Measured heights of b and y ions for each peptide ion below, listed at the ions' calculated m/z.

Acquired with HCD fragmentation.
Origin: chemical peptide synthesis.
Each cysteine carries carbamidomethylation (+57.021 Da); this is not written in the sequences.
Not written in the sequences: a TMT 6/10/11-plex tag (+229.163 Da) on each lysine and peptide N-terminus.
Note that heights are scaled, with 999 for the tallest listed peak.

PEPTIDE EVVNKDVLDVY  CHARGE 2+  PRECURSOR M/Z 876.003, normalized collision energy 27
359.213, 40 (b1); 458.281, 40 (b2); 514.829, 20 (b5++); 557.350, 40 (b3); 572.342, 220 (b6++); 621.877, 120 (b7++); 671.393, 20 (b4); 678.419, 160 (b8++);
735.932, 999 (b9++); 785.466, 500 (b10++); 1080.614, 10 (y7); 1143.677, 10 (b6); 1194.657, 30 (y8); 1242.746, 10 (b7); 1293.725, 30 (y9); 1392.794, 30 (y10)

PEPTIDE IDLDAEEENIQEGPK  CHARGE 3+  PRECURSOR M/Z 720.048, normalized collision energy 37
237.168, 120 (y2++); 265.679, 60 (y3++); 343.254, 230 (b1); 376.276, 679 (y1); 458.281, 290 (b2); 473.328, 649 (y2); 530.350, 999 (y3); 571.365, 140 (b3);
659.393, 539 (y4); 686.392, 759 (b4); 757.429, 579 (b5); 787.451, 360 (y5); 886.472, 769 (b6); 900.535, 60 (y6); 1015.515, 490 (b7); 1144.557, 290 (b8);
1258.600, 350 (b9); 1371.684, 40 (b10)

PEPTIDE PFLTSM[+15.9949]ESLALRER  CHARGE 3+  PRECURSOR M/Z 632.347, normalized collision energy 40
175.119, 999 (y1); 230.635, 30 (y3++); 287.177, 40 (y4++); 304.162, 220 (y2); 322.696, 110 (y5++); 327.223, 40 (b1); 379.238, 230 (y6++); 422.754, 649 (y7++);
460.263, 70 (y3); 474.291, 999 (b2); 487.275, 160 (y8++); 573.347, 110 (y4); 587.375, 899 (b3); 644.384, 300 (y5); 688.423, 639 (b4); 757.468, 430 (y6);
775.455, 480 (b5); 796.439, 40 (b12++); 844.500, 210 (y7); 860.961, 20 (b13++); 922.491, 50 (b6); 973.543, 90 (y8); 1051.533, 30 (b7)

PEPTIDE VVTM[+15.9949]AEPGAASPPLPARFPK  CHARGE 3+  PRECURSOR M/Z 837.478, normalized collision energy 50
329.239, 999 (b1); 376.276, 200 (y1); 428.307, 500 (b2); 472.798, 30 (y6++); 473.328, 679 (y2); 529.355, 460 (b3); 577.866, 30 (y8++); 620.397, 170 (y3);
626.392, 80 (y9++); 669.908, 20 (y10++); 676.390, 110 (b4); 747.427, 60 (b5); 769.456, 20 (y13++); 776.498, 20 (y4); 817.983, 10 (y14++); 847.535, 10 (y5);
876.470, 70 (b6); 944.588, 110 (y6); 1057.672, 20 (y7); 1154.725, 110 (y8); 1251.777, 140 (y9); 1338.810, 40 (y10); 1409.847, 30 (y11); 1480.884, 30 (y12);
1537.905, 20 (y13); 1634.958, 40 (y14)

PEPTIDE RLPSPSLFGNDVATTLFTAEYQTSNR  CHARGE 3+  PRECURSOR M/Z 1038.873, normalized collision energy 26
175.119, 97 (y1); 477.242, 97 (y4); 564.342, 97 (b8++); 605.300, 129 (y5); 707.388, 935 (b11++); 756.922, 612 (b12++); 768.363, 290 (y6); 792.441, 548 (b13++);
842.965, 548 (b14++); 893.488, 612 (b15++); 897.406, 322 (y7); 950.031, 999 (b16++); 968.443, 387 (y8); 1023.565, 677 (b17++); 1069.491, 548 (y9); 1074.089, 322 (b18++);
1109.607, 97 (b19++); 1174.128, 97 (b20++); 1216.559, 612 (y10); 1329.643, 161 (y11)

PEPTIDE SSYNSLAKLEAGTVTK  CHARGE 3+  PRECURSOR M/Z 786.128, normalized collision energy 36
317.202, 255 (b1); 376.276, 999 (y1); 404.234, 196 (b2); 477.323, 529 (y2); 567.298, 176 (b3); 576.392, 255 (y3); 655.379, 901 (b8++); 677.440, 196 (y4);
681.341, 196 (b4); 702.945, 215 (y9++); 711.922, 470 (b9++); 734.461, 607 (y5); 738.464, 215 (y10++); 768.373, 274 (b5); 776.443, 999 (b10++); 795.006, 59 (y11++);
805.498, 725 (y6); 811.961, 274 (b11++); 838.522, 157 (y12++); 840.472, 274 (b12++); 881.457, 274 (b6); 890.996, 294 (b13++); 895.543, 176 (y13++); 934.541, 490 (y7);
940.530, 176 (b14++); 952.494, 294 (b7); 977.075, 157 (y14++); 991.054, 118 (b15++); 1020.591, 196 (y15++); 1047.625, 353 (y8); 1309.752, 59 (b8); 1404.883, 59 (y9)